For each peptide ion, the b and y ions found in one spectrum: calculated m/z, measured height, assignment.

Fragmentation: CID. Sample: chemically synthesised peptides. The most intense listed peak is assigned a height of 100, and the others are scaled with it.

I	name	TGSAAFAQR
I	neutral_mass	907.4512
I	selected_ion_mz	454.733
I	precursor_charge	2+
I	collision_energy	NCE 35
159.076:11 b2
175.119:9 y1
246.108:11 b3
261.145:1 y4++
296.664:2 y5++
303.178:16 y2
317.146:16 b4
332.182:1 y6++
374.215:50 y3
375.698:24 y7++
388.183:35 b5
404.209:4 y8++
521.283:100 y4
535.251:14 b6
592.320:75 y5
606.288:5 b7
663.357:24 y6
734.347:5 b8
750.389:24 y7
807.411:2 y8

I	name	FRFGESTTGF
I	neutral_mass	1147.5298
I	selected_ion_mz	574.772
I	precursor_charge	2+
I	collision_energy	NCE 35
166.086:13 y1
223.108:49 y2
304.177:28 b2
319.158:1 b5++
324.155:29 y3
362.674:1 b6++
413.198:2 b7++
425.203:9 y4
451.245:7 b3
463.722:9 b8++
492.233:43 b9++
501.238:4 y9++
508.267:6 b4
512.235:24 y5
637.309:53 b5
641.278:3 y6
698.299:3 y7
724.341:21 b6
825.389:60 b7
845.368:40 y8
926.437:100 b8
983.458:57 b9
1001.469:3 y9

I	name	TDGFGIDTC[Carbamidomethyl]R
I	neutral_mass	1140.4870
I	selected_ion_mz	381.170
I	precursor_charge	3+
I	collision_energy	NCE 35
168.078:1 y2++
175.119:10 y1
217.082:100 b2
274.103:15 b3
276.116:19 y4++
335.150:11 y2
361.169:39 y6++
421.172:9 b4
436.197:8 y3
463.213:23 y8++
478.193:85 b5
551.224:19 y4
591.277:22 b6
664.308:4 y5
706.304:1 b7
721.330:2 y6

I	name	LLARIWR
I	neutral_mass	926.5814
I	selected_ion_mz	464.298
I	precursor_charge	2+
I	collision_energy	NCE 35
175.119:69 y1
227.175:36 b2
284.202:2 b5++
298.213:6 b3
315.695:6 y4++
351.214:31 y5++
361.198:38 y2
377.242:5 b6++
407.756:26 y6++
454.314:83 b4
474.282:55 y3
567.398:26 b5
630.383:3 y4
701.421:17 y5
753.477:100 b6
814.505:2 y6

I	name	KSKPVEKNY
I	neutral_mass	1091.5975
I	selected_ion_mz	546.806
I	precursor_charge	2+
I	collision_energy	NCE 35
182.081:5 y1
216.134:23 b2
221.145:1 b4++
277.134:1 y4++
296.124:22 y2
335.200:1 b6++
344.229:15 b3
375.195:3 y6++
399.248:19 b7++
424.219:22 y3
439.243:24 y7++
441.282:3 b4
456.269:100 b8++
482.759:18 y8++
540.350:14 b5
553.262:4 y4
652.330:5 y5
669.393:25 b6
749.383:79 y6
797.488:56 b7
877.478:17 y7
911.531:4 b8
964.510:44 y8

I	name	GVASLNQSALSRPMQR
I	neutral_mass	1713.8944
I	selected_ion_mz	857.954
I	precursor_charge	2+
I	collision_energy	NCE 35
303.178:3 y2
315.166:4 b4
428.250:2 b5
434.218:2 y3
479.766:4 y8++
523.282:5 y9++
531.271:100 y4
542.293:1 b6
587.311:7 y10++
641.349:2 b13++
644.333:8 y11++
670.352:21 b7
687.372:4 y5
700.875:10 y12++
744.391:12 y13++
757.384:55 b8
770.899:3 b15++
774.404:6 y6
779.910:17 y14++
828.421:5 b9
829.444:7 y15++
887.488:5 y7
941.505:35 b10
958.525:7 y8
1028.537:60 b11
1045.557:6 y9
1173.616:4 y10
1184.638:82 b12
1281.691:3 b13
1287.659:4 y11
1400.743:1 y12
1412.731:10 b14
1487.775:1 y13
1540.790:52 b15
1558.812:21 y14

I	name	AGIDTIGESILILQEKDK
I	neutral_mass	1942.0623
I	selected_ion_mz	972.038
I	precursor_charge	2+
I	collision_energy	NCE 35
357.177:7 b4
390.235:6 y3
458.225:6 b5
519.277:14 y4
550.340:2 y9++
571.309:12 b6
628.330:6 b7
647.336:19 y5
658.377:5 y11++
686.888:10 y12++
743.430:25 y13++
757.373:10 b8
760.420:60 y6
793.954:34 y14++
841.472:14 b16++
844.405:19 b9
851.467:24 y15++
873.504:36 y7
898.986:54 b17++
908.009:38 y16++
936.520:16 y17++
957.489:21 b10
986.588:42 y8
1070.573:19 b11
1099.672:30 y9
1183.657:17 b12
1186.704:48 y10
1296.741:3 b13
1315.747:14 y11
1372.768:100 y12
1485.852:16 y13
1553.842:7 b15
1586.900:4 y14
1681.937:6 b16
1701.927:4 y15
1796.964:9 b17
1815.011:1 y16

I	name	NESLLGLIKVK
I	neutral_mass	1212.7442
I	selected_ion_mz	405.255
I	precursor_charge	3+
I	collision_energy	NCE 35
147.113:1 y1
187.642:1 y3++
244.093:13 b2
244.184:13 y4++
246.181:1 y2
300.726:1 y5++
329.237:11 y6++
331.125:1 b3
374.276:3 y3
385.779:12 y7++
442.321:9 y8++
444.209:1 b4
485.837:100 y9++
487.360:12 y4
550.358:11 y10++
557.293:1 b5
600.444:1 y5
614.314:1 b6
657.466:2 y6
727.398:1 b7
770.550:1 y7
840.483:1 b8
883.634:1 y8
970.666:1 y9

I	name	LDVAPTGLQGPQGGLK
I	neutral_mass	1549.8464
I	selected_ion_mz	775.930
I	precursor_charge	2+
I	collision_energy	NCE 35
229.118:1 b2
260.197:1 y2
317.218:1 y3
328.187:9 b3
374.240:3 y4
399.224:12 b4
477.772:1 y10++
496.277:1 b5
502.298:1 y5
576.822:100 y12++
597.324:3 b6
599.351:7 y6
612.341:38 y13++
654.346:3 b7
656.373:30 y7
661.875:10 y14++
719.388:1 y15++
767.430:25 b8
784.431:6 y8
895.488:15 b9
897.515:5 y9
952.510:5 b10
954.537:11 y10
1049.563:1 b11
1055.584:4 y11
1152.637:92 y12
1177.621:3 b12
1223.674:6 y13
1234.643:1 b13
1291.664:1 b14
1322.743:1 y14
1404.748:4 b15

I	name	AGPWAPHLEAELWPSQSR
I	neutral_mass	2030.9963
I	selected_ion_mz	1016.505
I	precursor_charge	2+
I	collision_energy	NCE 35
390.210:1 y3
412.198:3 b4
477.242:4 y4
480.240:1 b9++
483.235:16 b5
537.272:1 y9++
574.294:73 y5
580.280:2 b11++
580.288:2 b6
658.336:1 y11++
717.347:6 b7
726.865:9 y12++
729.862:1 b13++
760.374:36 y6
775.392:34 y13++
778.388:1 b14++
810.910:11 y14++
830.431:15 b8
873.458:19 y7
903.950:1 y15++
929.450:1 b17++
952.476:29 y16++
959.473:15 b9
980.987:3 y17++
1002.500:12 y8
1030.510:4 b10
1073.537:22 y9
1159.553:13 b11
1202.580:28 y10
1272.637:25 b12
1315.664:18 y11
1452.723:7 y12
1458.716:56 b13
1549.776:100 y13
1555.769:1 b14
1620.813:7 y14
1642.801:1 b15
1770.860:1 b16
1806.892:2 y15
1857.892:1 b17
1903.945:1 y16

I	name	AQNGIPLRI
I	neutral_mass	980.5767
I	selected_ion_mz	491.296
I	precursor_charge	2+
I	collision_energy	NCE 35
200.103:13 b2
288.203:5 y2
306.216:1 y5++
314.146:4 b3
334.726:1 y6++
371.167:3 b4
391.748:1 y7++
401.287:1 y3
425.748:10 b8++
484.251:19 b5
498.340:100 y4
581.304:1 b6
611.424:4 y5
668.445:10 y6
694.388:2 b7
782.488:33 y7
850.489:4 b8
910.547:1 y8

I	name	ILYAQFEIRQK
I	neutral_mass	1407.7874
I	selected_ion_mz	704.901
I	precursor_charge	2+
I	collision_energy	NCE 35
227.175:8 b2
275.171:3 y2
337.203:1 y5++
390.239:12 b3
410.737:1 y6++
431.272:23 y3
461.276:7 b4
474.767:4 y7++
510.285:18 y8++
544.357:26 y4
567.819:1 b9++
589.334:6 b5
591.817:100 y9++
631.848:4 b10++
648.359:33 y10++
673.399:26 y5
736.403:3 b6
820.468:38 y6
865.445:6 b7
948.526:29 y7
978.529:3 b8
1019.563:24 y8
1134.631:9 b9
1182.627:21 y9
1262.689:6 b10
1295.711:1 y10

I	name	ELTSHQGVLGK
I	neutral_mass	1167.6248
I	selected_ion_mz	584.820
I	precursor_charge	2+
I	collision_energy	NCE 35
204.134:28 y2
237.158:1 y5++
243.134:8 b2
301.187:2 y6++
317.218:44 y3
344.182:4 b3
348.669:1 b6++
369.716:23 y7++
377.180:3 b7++
413.233:23 y8++
416.287:8 y4
431.214:2 b4
463.756:100 y9++
473.308:39 y5
483.256:1 b9++
511.767:7 b10++
520.298:36 y10++
568.273:31 b5
601.367:37 y6
696.331:13 b6
738.426:36 y7
753.353:6 b7
825.458:40 y8
852.421:37 b8
926.505:53 y9
965.505:39 b9
1022.527:21 b10
1039.589:2 y10

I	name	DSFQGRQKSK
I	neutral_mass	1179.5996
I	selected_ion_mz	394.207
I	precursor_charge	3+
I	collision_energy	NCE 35
147.113:6 y1
181.624:1 y3++
203.066:12 b2
234.145:2 y2
346.162:7 b6++
350.135:13 b3
352.214:28 y6++
362.240:29 y3
410.191:3 b7++
416.243:35 y7++
474.238:7 b8++
478.193:5 b4
489.778:100 y8++
490.298:65 y4
517.754:19 b9++
533.294:19 y9++
535.215:3 b5
646.399:1 y5
691.316:1 b6
703.421:1 y6
819.374:1 b7